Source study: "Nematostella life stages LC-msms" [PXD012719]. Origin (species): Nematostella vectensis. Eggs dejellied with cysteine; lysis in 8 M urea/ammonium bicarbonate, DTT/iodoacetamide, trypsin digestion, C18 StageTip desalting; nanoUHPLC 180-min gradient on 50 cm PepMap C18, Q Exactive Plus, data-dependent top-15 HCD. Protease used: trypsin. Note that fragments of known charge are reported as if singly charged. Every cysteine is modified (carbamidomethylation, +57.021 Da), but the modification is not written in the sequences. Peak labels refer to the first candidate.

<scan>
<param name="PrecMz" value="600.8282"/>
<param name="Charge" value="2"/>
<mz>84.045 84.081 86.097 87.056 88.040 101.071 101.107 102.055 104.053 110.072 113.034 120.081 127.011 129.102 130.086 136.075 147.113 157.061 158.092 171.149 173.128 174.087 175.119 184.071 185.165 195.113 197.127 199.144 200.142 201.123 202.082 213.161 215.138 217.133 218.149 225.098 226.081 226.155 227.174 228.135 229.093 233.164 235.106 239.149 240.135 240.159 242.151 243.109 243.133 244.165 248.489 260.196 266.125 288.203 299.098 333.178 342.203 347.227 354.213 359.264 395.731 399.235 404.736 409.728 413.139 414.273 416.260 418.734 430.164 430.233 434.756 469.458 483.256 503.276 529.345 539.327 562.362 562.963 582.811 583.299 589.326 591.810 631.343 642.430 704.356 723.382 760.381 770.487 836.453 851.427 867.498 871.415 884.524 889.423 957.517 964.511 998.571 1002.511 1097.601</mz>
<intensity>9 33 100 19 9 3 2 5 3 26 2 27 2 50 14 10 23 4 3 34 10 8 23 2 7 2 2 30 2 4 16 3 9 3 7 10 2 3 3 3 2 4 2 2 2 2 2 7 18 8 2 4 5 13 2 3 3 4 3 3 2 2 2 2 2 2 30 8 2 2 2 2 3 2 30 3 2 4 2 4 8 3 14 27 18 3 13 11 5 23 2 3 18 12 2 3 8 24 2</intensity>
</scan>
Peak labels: y1 +K at 147.113 | y2 +A at 218.149 | y3 +D at 333.178 | y5 +GL at 503.276 | y7 +GA at 631.343 | y8 +E at 760.381 | y9 +E at 889.423 | y10 +I at 1002.511 | b2 +VV at 199.144 | y1-H2O at 129.102 | y1-NH3 at 130.086 | y2-NH3 at 201.123 | y9-H2O at 871.415 | a2 at 171.149 | int(AGL) at 242.151 | int(VIE) at 342.203 | Imm-E-H2O at 84.045 | Imm-K-NH3 at 84.081 | Imm-L/I at 86.097 | Imm-D at 88.040 | Imm-K at 101.107 | Imm-E at 102.055
Top hit: VVIEEGAGLDAK
Assignment confidence: secure
Next best: nothing close
Elemental formula: C52H89N13O19
Monoisotopic mass: 1199.6398 Da
Precursor mass error: +1.7 ppm
Matched intensity: 43%
Cleavages seen: 8 of 11
Precursor neutral mass: 1199.642 Da
Residues the ladder does not order: G6-A7, G8-L9
Probably mixed in: NSNNQLIQLR (2+, m/z 600.33): y1 at 175.119 | b2 at 202.082 | y2 at 288.203 | y3 at 416.260 | y4 at 529.345 | y5 at 642.430 | y6 at 770.487 | y7 at 884.524 | y8 at 998.571